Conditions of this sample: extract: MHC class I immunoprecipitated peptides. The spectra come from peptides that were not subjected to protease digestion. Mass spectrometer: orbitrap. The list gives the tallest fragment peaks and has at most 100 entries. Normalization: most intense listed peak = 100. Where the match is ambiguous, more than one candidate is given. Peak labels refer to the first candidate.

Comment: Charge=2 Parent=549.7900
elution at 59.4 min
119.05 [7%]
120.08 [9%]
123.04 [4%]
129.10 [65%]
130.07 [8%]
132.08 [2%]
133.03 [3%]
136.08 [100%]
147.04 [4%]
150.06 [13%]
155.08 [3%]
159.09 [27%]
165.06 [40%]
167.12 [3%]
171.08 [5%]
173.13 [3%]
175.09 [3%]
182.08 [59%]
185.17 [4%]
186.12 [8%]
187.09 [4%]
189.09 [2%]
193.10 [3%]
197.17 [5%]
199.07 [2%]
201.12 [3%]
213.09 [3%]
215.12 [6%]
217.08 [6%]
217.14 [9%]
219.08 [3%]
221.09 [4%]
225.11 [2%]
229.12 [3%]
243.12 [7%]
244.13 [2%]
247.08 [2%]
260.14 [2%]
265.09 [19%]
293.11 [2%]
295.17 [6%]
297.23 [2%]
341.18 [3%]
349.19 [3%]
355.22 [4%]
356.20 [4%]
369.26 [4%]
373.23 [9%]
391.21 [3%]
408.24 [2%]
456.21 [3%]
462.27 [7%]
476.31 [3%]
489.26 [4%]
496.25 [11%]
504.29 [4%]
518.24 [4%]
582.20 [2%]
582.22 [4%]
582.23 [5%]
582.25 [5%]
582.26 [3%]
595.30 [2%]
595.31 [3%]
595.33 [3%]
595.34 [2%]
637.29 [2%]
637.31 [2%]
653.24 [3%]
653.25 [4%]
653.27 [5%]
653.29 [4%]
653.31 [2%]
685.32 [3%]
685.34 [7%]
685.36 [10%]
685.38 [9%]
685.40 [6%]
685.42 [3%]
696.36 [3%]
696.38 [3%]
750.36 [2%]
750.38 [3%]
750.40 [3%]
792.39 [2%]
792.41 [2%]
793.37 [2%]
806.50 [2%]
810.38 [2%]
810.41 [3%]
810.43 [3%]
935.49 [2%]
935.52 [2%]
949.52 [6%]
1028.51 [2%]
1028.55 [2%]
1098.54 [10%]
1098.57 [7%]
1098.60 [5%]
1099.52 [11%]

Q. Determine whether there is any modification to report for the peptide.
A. No modification to report.

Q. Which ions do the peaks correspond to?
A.
| m/z | ion |
|---|---|
| 136.08 | immonium Y |
| 150.06 | y1 |
| 193.10 | a2 |
| 221.09 | b2 |
| 247.08 | y2-H2O |
| 265.09 | y2 |
| 349.19 | b3 |
| 373.23 | internal IKM |
| 462.27 | b4 |
| 637.31 | y5 |
| 750.38 | y6 |
| 935.49 | y8 |
| 949.52 | b8 |
| 1098.57 | precursor |

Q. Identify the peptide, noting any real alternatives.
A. YGKIKMIDM
Assignment confidence: 99%

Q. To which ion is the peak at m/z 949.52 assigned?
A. m/z 949.52 is due to b8, that is, the first 8 residues (YGKIKMID), charge 1+.

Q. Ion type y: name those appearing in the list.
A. y1, y2, y5, y6 and y8.

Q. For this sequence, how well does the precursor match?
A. The calculated value is m/z 549.7879, and the resulting error is +3.7 ppm.